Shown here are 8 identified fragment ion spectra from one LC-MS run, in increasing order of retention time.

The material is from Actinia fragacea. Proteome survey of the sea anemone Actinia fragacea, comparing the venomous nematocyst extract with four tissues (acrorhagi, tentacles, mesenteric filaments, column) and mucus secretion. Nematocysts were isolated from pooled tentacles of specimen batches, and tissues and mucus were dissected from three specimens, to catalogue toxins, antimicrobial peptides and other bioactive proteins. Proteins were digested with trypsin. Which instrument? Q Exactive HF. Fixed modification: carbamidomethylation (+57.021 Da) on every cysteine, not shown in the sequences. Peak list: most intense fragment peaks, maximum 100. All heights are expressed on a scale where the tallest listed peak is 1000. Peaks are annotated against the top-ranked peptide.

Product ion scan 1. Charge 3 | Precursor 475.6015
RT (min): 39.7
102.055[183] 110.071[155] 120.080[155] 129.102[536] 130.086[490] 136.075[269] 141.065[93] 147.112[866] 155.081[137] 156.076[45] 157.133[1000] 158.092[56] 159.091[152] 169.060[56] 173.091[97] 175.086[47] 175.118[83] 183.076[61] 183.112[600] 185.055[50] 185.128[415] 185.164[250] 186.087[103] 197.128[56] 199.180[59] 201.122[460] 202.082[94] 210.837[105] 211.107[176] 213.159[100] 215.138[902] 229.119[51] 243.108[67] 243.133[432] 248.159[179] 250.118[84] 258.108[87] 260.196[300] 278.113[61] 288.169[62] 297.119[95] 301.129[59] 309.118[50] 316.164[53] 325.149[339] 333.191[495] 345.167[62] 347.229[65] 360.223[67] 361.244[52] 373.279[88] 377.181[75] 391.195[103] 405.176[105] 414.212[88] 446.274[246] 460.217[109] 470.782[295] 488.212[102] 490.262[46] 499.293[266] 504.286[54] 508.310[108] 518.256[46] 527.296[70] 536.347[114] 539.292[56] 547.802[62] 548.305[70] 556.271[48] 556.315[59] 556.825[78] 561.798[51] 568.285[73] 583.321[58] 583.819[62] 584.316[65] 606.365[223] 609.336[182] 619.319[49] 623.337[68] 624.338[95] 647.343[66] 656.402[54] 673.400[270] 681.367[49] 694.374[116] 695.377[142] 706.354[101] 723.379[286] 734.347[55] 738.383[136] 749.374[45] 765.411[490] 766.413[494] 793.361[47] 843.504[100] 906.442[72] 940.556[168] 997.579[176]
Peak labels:
m/z 147.11: y1 +K
m/z 260.20: y2 +L
m/z 373.28: y3 +I
m/z 536.35: y4 +Y
m/z 673.40: y5 +H
m/z 843.50: y7 +GL
m/z 940.56: y8 +P
m/z 470.78: y8^2+
m/z 997.58: y9 +G
m/z 499.29: y9^2+
m/z 556.32: y10^2+ +N
m/z 243.13: b2 +LE
m/z 129.10: y1-H2O
m/z 130.09: y1-NH3
m/z 547.80: y10-NH3^2+
m/z 583.32: y11-NH3^2+
m/z 647.34: y12-H2O^2+
m/z 215.14: a2
m/z 243.11: internal ANG
m/z 414.21: internal LHY
m/z 527.30: internal LHYI
m/z 568.29: internal PGLHY
m/z 681.37: internal PGLHYI
m/z 102.06: E immonium
m/z 110.07: H immonium
m/z 136.08: Y immonium
m/z 548.31: y10-NH3^2+ 13C
m/z 583.82: y11-NH3^2+ 13C
m/z 584.32: y11-NH3^2+ 13C2
Candidate sequences:
1. LEANGPGLHYILK (0.99)
Theoretical neutral mass: 1423.7823 Da
Protein match: Fibronectin type III domain-containing protein-like (LOC116286544, A0A6P8GZP3)
Probable co-eluting peptide: ALAADFITK [z=2] - b2 185.13, y2 248.16, y3 361.24, y4 508.31, y5 623.34, y6 694.37, y7 765.41

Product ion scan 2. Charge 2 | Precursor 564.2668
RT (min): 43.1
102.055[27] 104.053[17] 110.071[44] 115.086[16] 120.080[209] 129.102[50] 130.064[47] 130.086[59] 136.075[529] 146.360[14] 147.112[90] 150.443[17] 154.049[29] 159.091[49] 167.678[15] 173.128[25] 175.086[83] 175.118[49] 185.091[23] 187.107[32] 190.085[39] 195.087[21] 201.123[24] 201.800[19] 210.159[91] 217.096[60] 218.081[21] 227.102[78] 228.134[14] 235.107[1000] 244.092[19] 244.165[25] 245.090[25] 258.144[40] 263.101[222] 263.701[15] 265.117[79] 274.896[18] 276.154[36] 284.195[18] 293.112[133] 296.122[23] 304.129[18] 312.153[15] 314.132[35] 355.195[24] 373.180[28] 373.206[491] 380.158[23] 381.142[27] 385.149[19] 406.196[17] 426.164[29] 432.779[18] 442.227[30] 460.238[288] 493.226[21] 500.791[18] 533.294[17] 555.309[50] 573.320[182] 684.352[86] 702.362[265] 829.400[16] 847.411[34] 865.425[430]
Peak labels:
m/z 147.11: y1 +K
m/z 276.15: y2 +E
m/z 373.21: y3 +P
m/z 460.24: y4 +S
m/z 573.32: y5 +L
m/z 702.36: y6 +E
m/z 865.43: y7 +Y
m/z 263.10: b2 +DF
m/z 426.16: b3 +Y
m/z 129.10: y1-H2O
m/z 130.09: y1-NH3
m/z 258.14: y2-H2O
m/z 355.20: y3-H2O
m/z 442.23: y4-H2O
m/z 555.31: y5-H2O
m/z 684.35: y6-H2O
m/z 847.41: y7-H2O
m/z 245.09: b2-H2O
m/z 235.11: a2
m/z 173.13: internal LS-CO
m/z 185.09: internal SP
m/z 201.12: internal LS
m/z 227.10: internal PE
m/z 265.12: internal YE-CO
m/z 293.11: internal YE
m/z 296.12: internal SPE-H2O
m/z 314.13: internal SPE
m/z 406.20: internal YEL
m/z 493.23: internal YELS
m/z 102.06: E immonium
m/z 120.08: F immonium
m/z 136.08: Y immonium
Candidate sequences:
1. DFYELSPEK (0.99)
Theoretical neutral mass: 1126.5183 Da
Protein match: Alpha-1,4 glucan phosphorylase (LOC116296092, A0A6P8HU41)

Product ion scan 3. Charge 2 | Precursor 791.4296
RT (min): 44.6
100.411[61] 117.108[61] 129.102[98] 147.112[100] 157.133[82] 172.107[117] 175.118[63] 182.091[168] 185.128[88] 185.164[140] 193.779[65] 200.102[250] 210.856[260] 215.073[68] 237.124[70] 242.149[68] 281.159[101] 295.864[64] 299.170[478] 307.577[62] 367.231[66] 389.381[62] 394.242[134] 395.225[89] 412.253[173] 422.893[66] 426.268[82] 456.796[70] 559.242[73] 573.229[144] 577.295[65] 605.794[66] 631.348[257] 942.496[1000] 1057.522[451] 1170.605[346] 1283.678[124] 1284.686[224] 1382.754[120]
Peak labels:
m/z 175.12: y1 +R
m/z 631.35: y5
m/z 942.50: y8 +PVD
m/z 1057.52: y9 +D
m/z 1170.61: y10 +I
m/z 1283.68: y11 +I
m/z 1382.75: y12 +V
m/z 200.10: b2 +QA
m/z 299.17: b3 +V
m/z 412.25: b4 +I
m/z 577.30: y10-NH3^2+
m/z 182.09: b2-H2O
m/z 281.16: b3-H2O
m/z 394.24: b4-H2O
m/z 395.23: b4-NH3
m/z 172.11: a2
Candidate sequences:
1. QAVIIDPVDTQVQR (0.90)
Theoretical neutral mass: 1580.8522 Da
Protein match: Persulfide dioxygenase ETHE1, mitochondrial (LOC116287652, A0A6P8H1C3)

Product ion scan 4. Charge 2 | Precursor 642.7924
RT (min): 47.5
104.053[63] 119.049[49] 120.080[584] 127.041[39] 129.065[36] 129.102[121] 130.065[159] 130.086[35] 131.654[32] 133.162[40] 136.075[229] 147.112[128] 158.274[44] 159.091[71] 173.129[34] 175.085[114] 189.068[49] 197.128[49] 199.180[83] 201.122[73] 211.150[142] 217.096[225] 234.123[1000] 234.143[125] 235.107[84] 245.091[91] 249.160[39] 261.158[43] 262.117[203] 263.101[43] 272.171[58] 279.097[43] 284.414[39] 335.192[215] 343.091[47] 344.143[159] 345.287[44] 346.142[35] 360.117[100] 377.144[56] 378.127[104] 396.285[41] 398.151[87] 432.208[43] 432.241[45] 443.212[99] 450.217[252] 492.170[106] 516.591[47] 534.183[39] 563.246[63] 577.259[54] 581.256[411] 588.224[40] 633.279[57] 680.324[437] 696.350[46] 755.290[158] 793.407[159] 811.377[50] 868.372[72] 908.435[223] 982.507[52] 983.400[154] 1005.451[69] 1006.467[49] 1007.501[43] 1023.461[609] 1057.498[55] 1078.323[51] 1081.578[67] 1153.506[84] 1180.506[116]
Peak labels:
m/z 147.11: y1 +K
m/z 234.14: y2 +S
m/z 335.19: y3 +T
m/z 450.22: y4 +D
m/z 581.26: y5 +M
m/z 680.32: y6 +V
m/z 793.41: y7 +I
m/z 908.44: y8 +D
m/z 1023.46: y9 +D
m/z 262.12: b2 +NF
m/z 377.14: b3 +D
m/z 492.17: b4 +D
m/z 129.10: y1-H2O
m/z 130.09: y1-NH3
m/z 432.21: y4-H2O
m/z 563.25: y5-H2O
m/z 1005.45: y9-H2O
m/z 1153.51: y10-NH3
m/z 577.26: y10-NH3^2+
m/z 245.09: b2-NH3
m/z 360.12: b3-NH3
m/z 588.22: b5-NH3
m/z 234.12: a2
m/z 235.11: internal FD-CO
m/z 263.10: internal FD
m/z 344.14: internal DDI
m/z 346.14: internal VMD
m/z 378.13: internal FDD
m/z 443.21: internal DDIV
m/z 104.05: M immonium
m/z 120.08: F immonium
Candidate sequences:
1. NFDDIVMDTSK (0.99)
Theoretical neutral mass: 1283.5704 Da
Protein match: Protein disulfide-isomerase (LOC116301764, A0A6P8IJX6)

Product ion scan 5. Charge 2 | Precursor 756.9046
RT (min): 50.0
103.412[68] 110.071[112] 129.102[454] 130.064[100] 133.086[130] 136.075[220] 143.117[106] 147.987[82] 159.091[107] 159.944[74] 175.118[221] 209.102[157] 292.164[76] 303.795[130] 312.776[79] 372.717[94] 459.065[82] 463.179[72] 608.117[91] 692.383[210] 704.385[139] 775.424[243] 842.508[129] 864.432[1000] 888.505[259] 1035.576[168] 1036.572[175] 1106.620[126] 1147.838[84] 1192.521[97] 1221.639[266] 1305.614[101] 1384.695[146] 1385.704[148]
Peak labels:
m/z 175.12: y1 +R
m/z 704.39: y6
m/z 775.42: y7 +A
m/z 888.51: y8 +L
m/z 1035.58: y9 +F
m/z 1106.62: y10 +A
m/z 1221.64: y11 +D
m/z 1384.70: y12 +Y
m/z 292.16: b2 +KY
m/z 136.08: Y immonium
m/z 1036.57: y9 13C
m/z 1385.70: y12 13C
Candidate sequences:
1. KYDAFLASESLIR (0.99)
Theoretical neutral mass: 1511.7984 Da
Protein match: Ribosomal protein (LOC116298102, A0A6P8IAQ9)

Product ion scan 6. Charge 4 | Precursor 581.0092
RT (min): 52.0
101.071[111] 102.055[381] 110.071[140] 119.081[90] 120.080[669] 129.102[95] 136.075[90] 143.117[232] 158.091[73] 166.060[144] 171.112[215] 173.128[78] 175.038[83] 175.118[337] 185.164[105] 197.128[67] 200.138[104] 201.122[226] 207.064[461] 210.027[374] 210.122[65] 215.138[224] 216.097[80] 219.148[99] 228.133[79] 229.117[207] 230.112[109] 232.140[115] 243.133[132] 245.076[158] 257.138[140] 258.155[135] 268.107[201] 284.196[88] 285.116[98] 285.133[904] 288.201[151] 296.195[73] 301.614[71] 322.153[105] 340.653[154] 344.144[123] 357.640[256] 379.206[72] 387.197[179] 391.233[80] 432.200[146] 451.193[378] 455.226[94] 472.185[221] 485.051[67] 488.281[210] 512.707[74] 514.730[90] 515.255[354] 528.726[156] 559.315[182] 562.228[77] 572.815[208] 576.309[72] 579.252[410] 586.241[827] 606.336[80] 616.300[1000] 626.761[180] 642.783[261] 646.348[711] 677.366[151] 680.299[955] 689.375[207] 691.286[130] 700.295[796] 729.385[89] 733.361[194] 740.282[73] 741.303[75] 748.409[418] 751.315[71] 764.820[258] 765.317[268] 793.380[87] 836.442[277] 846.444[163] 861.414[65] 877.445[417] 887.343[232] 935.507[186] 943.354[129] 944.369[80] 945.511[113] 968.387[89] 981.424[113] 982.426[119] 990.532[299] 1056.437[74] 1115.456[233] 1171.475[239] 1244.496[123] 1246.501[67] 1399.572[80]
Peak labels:
m/z 175.12: y1 +R
m/z 322.15: y2 +M[Oxidation]
m/z 451.19: y3 +E
m/z 579.25: y4 +Q
m/z 680.30: y5 +T
m/z 340.65: y5^2+
m/z 793.38: y6 +I
m/z 285.13: b2 +FH
m/z 432.20: b3 +F
m/z 741.30: b6 +GDH
m/z 943.35: b8 +SD
m/z 472.19: b8^2+
m/z 1056.44: b9 +I
m/z 528.73: b9^2+
m/z 1171.48: b10 +D
m/z 586.24: b10^2+
m/z 642.78: b11^2+ +L
m/z 1399.57: b12 +D
m/z 700.30: b12^2+
m/z 764.82: b13^2+ +E
m/z 158.09: y1-NH3
m/z 258.16: y2-CH4SO
m/z 387.20: y3-CH4SO
m/z 515.26: y4-CH4SO
m/z 562.23: y4-NH3
m/z 616.30: y5-CH4SO
m/z 729.39: y6-CH4SO
m/z 691.29: b12-H2O^2+
m/z 257.14: a2
m/z 344.14: internal DID
m/z 101.07: Q immonium
m/z 102.06: E immonium
m/z 110.07: H immonium
m/z 120.08: F immonium
m/z 765.32: b13^2+ 13C
Candidate sequences:
1. FHFGDHSDIDLDEITQEM[Oxidation]R (0.99)
Theoretical neutral mass: 2320.0066 Da
Protein match: Actin-depolymerizing factor 3-like (LOC116290673, A0A6P8HLX2)

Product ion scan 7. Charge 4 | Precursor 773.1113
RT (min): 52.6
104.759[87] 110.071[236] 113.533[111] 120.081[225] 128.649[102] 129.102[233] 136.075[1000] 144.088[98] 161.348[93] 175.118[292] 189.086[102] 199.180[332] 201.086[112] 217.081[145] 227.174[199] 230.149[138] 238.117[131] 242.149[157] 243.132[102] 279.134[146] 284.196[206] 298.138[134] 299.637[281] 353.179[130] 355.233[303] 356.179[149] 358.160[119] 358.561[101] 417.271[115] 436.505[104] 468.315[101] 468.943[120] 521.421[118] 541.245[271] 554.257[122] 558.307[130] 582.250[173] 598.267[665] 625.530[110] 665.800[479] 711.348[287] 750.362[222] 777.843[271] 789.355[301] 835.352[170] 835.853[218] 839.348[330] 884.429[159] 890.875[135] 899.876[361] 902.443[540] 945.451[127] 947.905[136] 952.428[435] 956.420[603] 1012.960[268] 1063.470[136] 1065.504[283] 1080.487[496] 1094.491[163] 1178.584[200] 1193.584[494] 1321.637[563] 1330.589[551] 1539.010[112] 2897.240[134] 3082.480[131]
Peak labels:
m/z 175.12: y1 +R
m/z 541.25: y4 +HND
m/z 598.27: y5 +G
m/z 299.64: y5^2+
m/z 711.35: y6 +I
m/z 356.18: y6^2+
m/z 945.45: y8 +SF
m/z 1330.59: y11 +PQC
m/z 665.80: y11^2+
m/z 777.84: y13^2+ +SH
m/z 835.35: y14^2+ +D
m/z 899.88: y15^2+ +E
m/z 956.42: y16^2+ +L
m/z 1012.96: y17^2+ +I
m/z 1094.49: y18^2+ +Y
m/z 217.08: b2 +DT
m/z 789.36: b7
m/z 902.44: b8 +L
m/z 1065.50: b9 +Y
m/z 1178.58: b10 +I
m/z 890.88: y15-H2O^2+
m/z 947.91: y16-NH3^2+
m/z 298.14: b3-H2O
m/z 884.43: b8-H2O
m/z 189.09: a2
m/z 199.18: internal IL-CO
m/z 227.17: internal IL
m/z 230.15: internal TK
m/z 243.13: internal EL
m/z 358.16: internal DEL
m/z 110.07: H immonium
m/z 120.08: F immonium
m/z 136.08: Y immonium
m/z 835.85: y14^2+ 13C
Candidate sequences:
1. DTVTKDELYILEDSHPQCSFIGHNDR (0.99)
Theoretical neutral mass: 3088.4196 Da
Protein match: Fascin (LOC116297236, A0A6P8I187)

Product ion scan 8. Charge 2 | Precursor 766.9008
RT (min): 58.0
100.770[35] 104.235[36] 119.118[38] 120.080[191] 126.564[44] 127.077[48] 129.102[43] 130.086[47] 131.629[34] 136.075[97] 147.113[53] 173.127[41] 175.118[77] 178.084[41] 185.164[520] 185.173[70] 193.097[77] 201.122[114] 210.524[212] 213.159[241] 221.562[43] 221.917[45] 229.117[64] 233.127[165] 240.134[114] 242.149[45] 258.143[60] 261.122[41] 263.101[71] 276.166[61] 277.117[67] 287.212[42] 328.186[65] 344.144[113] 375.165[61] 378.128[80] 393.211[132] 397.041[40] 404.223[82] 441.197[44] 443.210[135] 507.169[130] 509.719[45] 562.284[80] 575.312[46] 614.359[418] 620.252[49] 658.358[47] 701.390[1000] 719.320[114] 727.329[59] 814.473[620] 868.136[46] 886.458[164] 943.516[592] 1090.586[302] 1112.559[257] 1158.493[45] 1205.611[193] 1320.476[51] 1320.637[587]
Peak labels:
m/z 175.12: y1 +R
m/z 276.17: y2 +T
m/z 404.22: y3 +Q
m/z 614.36: y5 +PI
m/z 701.39: y6 +S
m/z 814.47: y7 +I
m/z 943.52: y8 +E
m/z 1090.59: y9 +F
m/z 1205.61: y10 +D
m/z 1320.64: y11 +D
m/z 213.16: b2 +VL
m/z 328.19: b3 +D
m/z 443.21: b4 +D
m/z 719.32: b6 +FE
m/z 185.16: a2
m/z 173.13: internal IS-CO
m/z 201.12: internal IS
m/z 229.12: internal LD
m/z 242.15: internal IQ
m/z 263.10: internal DF
m/z 277.12: internal FE
m/z 344.14: internal LDD
m/z 378.13: internal DDF
m/z 507.17: internal DDFE
m/z 120.08: F immonium
Candidate sequences:
1. VLDDFEISPIQTR (0.99)
Theoretical neutral mass: 1531.7882 Da
Protein match: Uncharacterized protein LOC116287609 (LOC116287609, A0A6P8HCB1)